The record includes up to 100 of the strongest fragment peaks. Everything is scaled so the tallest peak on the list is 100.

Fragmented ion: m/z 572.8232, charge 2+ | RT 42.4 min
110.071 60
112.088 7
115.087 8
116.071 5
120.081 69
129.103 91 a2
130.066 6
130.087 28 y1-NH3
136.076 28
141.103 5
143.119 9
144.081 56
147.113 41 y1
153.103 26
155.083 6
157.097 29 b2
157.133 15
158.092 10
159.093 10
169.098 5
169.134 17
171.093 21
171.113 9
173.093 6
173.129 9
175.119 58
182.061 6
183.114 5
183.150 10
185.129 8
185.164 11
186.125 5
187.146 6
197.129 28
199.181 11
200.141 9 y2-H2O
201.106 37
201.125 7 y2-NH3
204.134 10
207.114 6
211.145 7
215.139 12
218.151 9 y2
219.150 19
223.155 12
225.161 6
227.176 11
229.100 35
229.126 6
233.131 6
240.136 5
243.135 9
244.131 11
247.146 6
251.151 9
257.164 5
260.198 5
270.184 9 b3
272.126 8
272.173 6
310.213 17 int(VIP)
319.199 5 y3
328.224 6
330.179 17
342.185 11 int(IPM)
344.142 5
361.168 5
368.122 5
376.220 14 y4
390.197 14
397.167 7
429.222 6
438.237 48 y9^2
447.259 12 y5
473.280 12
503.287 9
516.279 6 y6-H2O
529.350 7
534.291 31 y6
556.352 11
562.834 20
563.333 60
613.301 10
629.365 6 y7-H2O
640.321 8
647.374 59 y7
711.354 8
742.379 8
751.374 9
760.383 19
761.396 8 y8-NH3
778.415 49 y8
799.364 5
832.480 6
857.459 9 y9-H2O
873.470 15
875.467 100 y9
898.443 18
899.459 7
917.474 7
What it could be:
- GVIPMLSAGTAK (99%)
Modified residues: none
Elemental formula: C50H89N13O15S
Theoretical neutral mass: 1143.6322 Da
Error: -0.3 ppm
Share of listed intensity explained: 36%
Measured neutral mass: 1143.632 Da

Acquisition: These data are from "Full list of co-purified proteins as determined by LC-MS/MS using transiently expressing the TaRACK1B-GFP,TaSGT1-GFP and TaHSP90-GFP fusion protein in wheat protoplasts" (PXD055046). Sample source (organism): Triticum aestivum. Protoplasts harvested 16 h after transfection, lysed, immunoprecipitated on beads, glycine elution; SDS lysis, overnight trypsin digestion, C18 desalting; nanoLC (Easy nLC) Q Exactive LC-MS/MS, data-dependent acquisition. Sample conditions: material: protoplasts; genotype: transient expression of TaSGT1-GFP; treatment: bait TaSGT1-GFP; time: 16 h after transfection; extract: immunoprecipitation eluate. Digestion: trypsin. Which fragmentation method? HCD.